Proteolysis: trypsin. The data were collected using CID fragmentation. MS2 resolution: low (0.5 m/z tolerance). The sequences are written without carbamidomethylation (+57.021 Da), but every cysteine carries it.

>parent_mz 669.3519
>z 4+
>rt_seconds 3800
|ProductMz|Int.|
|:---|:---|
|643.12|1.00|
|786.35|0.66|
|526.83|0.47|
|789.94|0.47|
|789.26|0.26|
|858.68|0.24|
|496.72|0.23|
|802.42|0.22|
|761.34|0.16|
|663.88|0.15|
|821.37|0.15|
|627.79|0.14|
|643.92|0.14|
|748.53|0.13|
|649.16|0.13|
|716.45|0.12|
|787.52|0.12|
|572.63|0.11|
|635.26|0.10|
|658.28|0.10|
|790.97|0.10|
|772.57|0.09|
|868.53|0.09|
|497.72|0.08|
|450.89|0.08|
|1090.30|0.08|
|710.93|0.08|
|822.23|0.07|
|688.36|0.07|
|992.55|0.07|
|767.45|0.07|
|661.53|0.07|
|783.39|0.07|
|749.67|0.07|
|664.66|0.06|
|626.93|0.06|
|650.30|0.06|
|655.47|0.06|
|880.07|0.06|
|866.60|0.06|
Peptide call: no reliable match
Observed mass: 2673.378 Da